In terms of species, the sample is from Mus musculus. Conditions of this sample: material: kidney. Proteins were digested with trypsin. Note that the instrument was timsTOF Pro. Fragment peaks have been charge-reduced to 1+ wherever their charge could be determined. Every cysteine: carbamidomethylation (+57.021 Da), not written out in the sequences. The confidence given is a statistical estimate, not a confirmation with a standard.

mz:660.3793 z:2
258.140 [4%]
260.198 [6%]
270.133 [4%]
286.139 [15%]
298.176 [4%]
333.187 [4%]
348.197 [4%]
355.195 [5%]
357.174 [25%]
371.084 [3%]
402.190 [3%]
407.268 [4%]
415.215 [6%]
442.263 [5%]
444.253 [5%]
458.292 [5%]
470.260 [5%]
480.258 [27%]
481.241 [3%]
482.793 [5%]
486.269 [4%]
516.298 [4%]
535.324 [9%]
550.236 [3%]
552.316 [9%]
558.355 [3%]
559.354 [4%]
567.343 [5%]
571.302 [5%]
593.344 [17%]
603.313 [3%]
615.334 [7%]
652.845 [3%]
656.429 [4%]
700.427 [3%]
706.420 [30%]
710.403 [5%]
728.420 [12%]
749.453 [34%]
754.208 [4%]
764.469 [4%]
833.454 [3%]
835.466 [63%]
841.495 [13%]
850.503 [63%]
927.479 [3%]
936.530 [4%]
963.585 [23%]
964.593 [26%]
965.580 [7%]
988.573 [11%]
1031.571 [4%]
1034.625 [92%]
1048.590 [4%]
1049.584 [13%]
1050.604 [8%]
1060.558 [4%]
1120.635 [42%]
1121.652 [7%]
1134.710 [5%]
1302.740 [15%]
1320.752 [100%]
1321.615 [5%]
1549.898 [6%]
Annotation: y(2) = 260.20, y(3) = 407.27, y(4) = 535.32, y(5) = 749.45, y(6) = 850.50, y(7) = 963.59, y(8) = 1034.63, y(9)++ = 567.34, b(3) = 286.14, b(4) = 357.17, b(5) = 470.26, b(6) = 571.30, b(9) = 1060.56, a(3) = 258.14, a(5) = 442.26, y(7) M+1 = 964.59
Peptide matches: {"DAVAITK(hib)QFLK": "90%"}
Modified residues: hydroxyisobutyrylation on K7
Formula: C61H102N14O18
Calculated monoisotopic mass: 1318.7497 Da
Mass error: -4.2 ppm
Bond coverage: 8 of 10
Source protein: Vacuolar protein sorting-associated protein 45 (Vps45, P97390)
Location: 444-454
Observed mass: 1318.744 Da